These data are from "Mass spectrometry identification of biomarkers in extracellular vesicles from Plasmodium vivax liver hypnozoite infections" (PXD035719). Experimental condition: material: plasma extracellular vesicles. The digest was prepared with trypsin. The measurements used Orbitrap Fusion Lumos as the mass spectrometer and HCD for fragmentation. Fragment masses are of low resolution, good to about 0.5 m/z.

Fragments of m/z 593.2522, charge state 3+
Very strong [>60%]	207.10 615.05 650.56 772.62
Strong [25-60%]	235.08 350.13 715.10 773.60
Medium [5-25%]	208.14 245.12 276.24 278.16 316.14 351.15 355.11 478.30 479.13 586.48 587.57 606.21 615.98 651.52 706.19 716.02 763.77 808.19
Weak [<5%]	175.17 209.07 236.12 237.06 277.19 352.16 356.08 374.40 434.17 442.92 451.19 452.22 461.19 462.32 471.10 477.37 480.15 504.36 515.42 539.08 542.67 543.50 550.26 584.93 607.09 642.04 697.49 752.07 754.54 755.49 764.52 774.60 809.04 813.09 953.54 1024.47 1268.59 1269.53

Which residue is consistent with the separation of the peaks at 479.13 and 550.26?
A gap of 71.13 fits alanine (A), residue mass 71.04.

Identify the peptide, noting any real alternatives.
* M(diox)ADEAGSEAHREGETR (fairly high)

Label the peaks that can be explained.
175.17 (y1), 207.10 (a2), 235.08 (b2), 276.24 (y2), 350.13 (b3), 351.15 (b3 isotope), 374.40 (y6++), 442.92 (y7++), 451.19 (a4), 461.19 (b4-H2O), 462.32 (y4), 478.30 (y8++), 479.13 (b4), 480.15 (b4 isotope), 550.26 (b5), 586.48 (y10++), 615.05 (y11++), 650.56 (y12++), 706.19 (y13-H2O++ or y13-NH3++), 715.10 (y13++), 752.07 (b14++), 763.77 (y14-H2O++ or y14-NH3++), 772.62 (y14++), 808.19 (y15++)

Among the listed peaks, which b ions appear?
b2, b3, b4, b5 and b14.

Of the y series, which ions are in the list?
y1, y2, y4, y6, y7, y8, y10, y11, y12, y13, y14 and y15.

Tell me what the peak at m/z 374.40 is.
m/z 374.40 is labelled y6++, which refers to the last 6 residues (REGETR), charge 2+.